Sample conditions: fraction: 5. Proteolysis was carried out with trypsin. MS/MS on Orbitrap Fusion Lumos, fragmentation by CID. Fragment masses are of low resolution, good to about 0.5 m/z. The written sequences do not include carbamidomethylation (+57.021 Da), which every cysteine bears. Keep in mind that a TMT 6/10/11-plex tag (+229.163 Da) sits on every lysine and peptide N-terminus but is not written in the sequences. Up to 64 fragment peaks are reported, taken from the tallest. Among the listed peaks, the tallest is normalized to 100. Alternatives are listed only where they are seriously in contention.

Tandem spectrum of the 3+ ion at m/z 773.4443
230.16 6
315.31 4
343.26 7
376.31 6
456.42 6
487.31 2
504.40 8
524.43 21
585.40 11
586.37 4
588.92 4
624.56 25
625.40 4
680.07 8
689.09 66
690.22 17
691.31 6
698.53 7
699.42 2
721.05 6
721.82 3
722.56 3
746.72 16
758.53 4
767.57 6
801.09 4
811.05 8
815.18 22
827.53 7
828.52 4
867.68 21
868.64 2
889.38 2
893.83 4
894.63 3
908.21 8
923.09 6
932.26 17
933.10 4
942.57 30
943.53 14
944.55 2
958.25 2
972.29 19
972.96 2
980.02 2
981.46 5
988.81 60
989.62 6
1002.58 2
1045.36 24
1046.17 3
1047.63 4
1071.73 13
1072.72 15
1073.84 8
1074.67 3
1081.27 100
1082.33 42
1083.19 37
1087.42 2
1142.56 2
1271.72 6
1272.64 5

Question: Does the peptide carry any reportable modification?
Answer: None.

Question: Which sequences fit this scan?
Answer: IIEIEDEAEKWQK (high)

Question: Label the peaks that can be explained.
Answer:
| m/z | ion |
|---|---|
| 315.31 | a1+ |
| 343.26 | b1+ |
| 376.31 | y1+ |
| 456.42 | b2+ |
| 487.31 | y2-NH3+ |
| 504.40 | y2+ |
| 524.43 | y4++ |
| 585.40 | b3+ |
| 586.37 | b3+ isotope |
| 588.92 | y5++ |
| 624.56 | y6++ |
| 680.07 | y7-H2O++ |
| 689.09 | y7++ |
| 698.53 | b4+ |
| 699.42 | b4+ isotope |
| 746.72 | y8++ |
| 811.05 | y9++ |
| 815.18 | b10++ |
| 827.53 | b5+ |
| 828.52 | b5+ isotope |
| 867.68 | y10++ |
| 908.21 | b11++ |
| 932.26 | y11++ |
| 942.57 | b6+ |
| 943.53 | b6+ isotope |
| 972.29 | b12++ |
| 988.81 | y12++ |
| 1047.63 | y4+ |
| 1071.73 | b7+ |
| 1142.56 | b8+ |
| 1271.72 | b9+ |
| 1272.64 | b9+ isotope |

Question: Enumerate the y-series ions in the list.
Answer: y1, y2, y4, y5, y6, y7, y8, y9, y10, y11 and y12.

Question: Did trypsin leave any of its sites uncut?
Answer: 1: after K10.